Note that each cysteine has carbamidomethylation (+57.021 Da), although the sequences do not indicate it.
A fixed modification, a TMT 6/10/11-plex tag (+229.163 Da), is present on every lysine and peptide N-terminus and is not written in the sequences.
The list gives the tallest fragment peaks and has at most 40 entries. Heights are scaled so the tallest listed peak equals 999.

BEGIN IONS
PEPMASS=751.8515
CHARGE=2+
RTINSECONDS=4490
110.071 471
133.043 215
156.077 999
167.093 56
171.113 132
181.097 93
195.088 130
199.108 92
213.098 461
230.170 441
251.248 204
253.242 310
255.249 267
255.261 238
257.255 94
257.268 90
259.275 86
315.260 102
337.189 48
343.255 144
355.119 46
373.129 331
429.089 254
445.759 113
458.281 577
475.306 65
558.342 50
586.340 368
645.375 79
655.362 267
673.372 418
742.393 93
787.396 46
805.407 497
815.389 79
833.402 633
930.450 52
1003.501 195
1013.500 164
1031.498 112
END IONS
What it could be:
1) IDQSCPTVCGH [99%]
PTMs: only the fixed ones | Formula: C58[13C]4H100N17[15N]O21S2 | Precursor error: +1.9 ppm | Matched intensity: 78% | Cleavages seen: 10 of 10 | From protein: Coronin, actin binding protein, 1B (A0A3Q2FYQ0) | Order taken from the database: none
Assignments:
imm(H): 110.071
imm(C(cam)): 133.043
y1+: 156.077
int PT-CO: 171.113
int PT-H2O: 181.097
y2-H2O+: 195.088
int PT: 199.108
y2+: 213.098
intact tag: 230.170
a1+: 315.260
b1+: 343.255
y3-H2O+: 355.119
y3+: 373.129
b2+: 458.281
a3+: 558.342
b3+: 586.340
a4+: 645.375
b4-H2O+: 655.362
b4+: 673.372
a5+: 805.407
b5-H2O+: 815.389
b5+: 833.402
b6+: 930.450
a7+: 1003.501
b7-H2O+: 1013.500
b7+: 1031.498

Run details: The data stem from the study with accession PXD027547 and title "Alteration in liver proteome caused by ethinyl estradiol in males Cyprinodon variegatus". Taxon: Cyprinodon variegatus. The sample: run type: fraction series; material: liver; sex: male; TMT mix: 5 ethinyl estradiol 100 ng/L pools and 5 solvent control (DMSO) pools; time: 7 days exposure. The digest was prepared with trypsin. MS/MS acquired on LTQ Orbitrap Elite.